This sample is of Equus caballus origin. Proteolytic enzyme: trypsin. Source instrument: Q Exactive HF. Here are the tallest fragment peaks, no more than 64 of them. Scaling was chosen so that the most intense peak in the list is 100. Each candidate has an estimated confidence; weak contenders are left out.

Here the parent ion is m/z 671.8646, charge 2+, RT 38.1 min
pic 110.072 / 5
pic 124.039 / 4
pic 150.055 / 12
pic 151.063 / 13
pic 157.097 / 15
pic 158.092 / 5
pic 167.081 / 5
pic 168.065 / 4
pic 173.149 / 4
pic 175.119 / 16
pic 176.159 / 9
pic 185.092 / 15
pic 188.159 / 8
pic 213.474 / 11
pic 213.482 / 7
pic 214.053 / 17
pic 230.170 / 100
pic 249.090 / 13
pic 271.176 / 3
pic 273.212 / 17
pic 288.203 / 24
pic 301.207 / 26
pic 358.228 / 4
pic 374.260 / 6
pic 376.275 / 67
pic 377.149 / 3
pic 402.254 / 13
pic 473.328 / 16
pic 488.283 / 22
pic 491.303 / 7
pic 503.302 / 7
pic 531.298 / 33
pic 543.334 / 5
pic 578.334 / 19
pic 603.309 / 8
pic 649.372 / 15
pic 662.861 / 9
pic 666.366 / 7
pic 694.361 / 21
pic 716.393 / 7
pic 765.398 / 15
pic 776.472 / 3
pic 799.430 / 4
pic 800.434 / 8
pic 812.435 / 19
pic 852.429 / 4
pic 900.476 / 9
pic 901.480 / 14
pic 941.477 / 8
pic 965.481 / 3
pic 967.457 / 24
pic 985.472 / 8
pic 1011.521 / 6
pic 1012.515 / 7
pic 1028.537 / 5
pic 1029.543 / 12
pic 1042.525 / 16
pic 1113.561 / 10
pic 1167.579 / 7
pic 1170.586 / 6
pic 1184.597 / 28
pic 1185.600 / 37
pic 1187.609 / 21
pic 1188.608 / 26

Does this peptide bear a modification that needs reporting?
Yes, this peptide carries a TMT 6/10/11-plex tag on the N-terminus and a TMT 6/10/11-plex tag on K8.

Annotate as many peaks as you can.
* 230.170 = tag ion
* 273.212 = a1
* 301.207 = b1
* 374.260 = a2
* 376.275 = y1
* 402.254 = b2
* 491.303 = y2
* 503.302 = a3
* 531.298 = b3
* 578.334 = y3
* 649.372 = y4
* 662.861 = precursor-H2O^2
* 666.366 = a4
* 694.361 = b4
* 765.398 = b5
* 812.435 = y5
* 852.429 = b6
* 941.477 = y6
* 967.457 = b7
* 1042.525 = y7

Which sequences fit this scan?
[TMT6plex]-ATEYASDK[TMT6plex]
Match confidence: 99%

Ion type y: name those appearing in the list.
y1, y2, y3, y4, y5, y6 and y7.